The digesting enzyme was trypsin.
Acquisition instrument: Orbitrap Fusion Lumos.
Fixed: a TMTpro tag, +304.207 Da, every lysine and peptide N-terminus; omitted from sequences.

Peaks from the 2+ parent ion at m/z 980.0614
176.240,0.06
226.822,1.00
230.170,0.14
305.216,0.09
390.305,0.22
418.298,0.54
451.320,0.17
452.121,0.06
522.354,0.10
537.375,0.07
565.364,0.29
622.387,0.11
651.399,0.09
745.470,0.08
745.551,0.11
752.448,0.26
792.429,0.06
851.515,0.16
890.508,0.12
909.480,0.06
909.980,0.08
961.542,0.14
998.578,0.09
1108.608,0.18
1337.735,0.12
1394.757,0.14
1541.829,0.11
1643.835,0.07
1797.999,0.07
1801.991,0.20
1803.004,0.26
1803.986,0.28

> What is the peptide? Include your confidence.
{"IFGPGNAFVTEAK": "99%"}

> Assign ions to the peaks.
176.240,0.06 unassigned
226.822,1.00 unassigned
230.170,0.14 unassigned
305.216,0.09 intact tag
390.305,0.22 a1
418.298,0.54 b1
451.320,0.17 y1
452.121,0.06 unassigned
522.354,0.10 y2
537.375,0.07 a2
565.364,0.29 b2
622.387,0.11 b3
651.399,0.09 y3
745.470,0.08 unassigned
745.551,0.11 unassigned
752.448,0.26 y4
792.429,0.06 unassigned
851.515,0.16 y5
890.508,0.12 b6
909.480,0.06 unassigned
909.980,0.08 unassigned
961.542,0.14 b7
998.578,0.09 y6
1108.608,0.18 b8
1337.735,0.12 y10
1394.757,0.14 y11
1541.829,0.11 y12
1643.835,0.07 unassigned
1797.999,0.07 unassigned
1801.991,0.20 unassigned
1803.004,0.26 unassigned
1803.986,0.28 unassigned

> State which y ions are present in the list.
y1, y2, y3, y4, y5, y6, y10, y11 and y12.

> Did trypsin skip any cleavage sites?
Count: 0.

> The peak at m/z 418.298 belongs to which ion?
m/z 418.298 is assigned as b1, that is, the first residue (I), charge 1+.

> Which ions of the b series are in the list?
b1, b2, b3, b6, b7 and b8.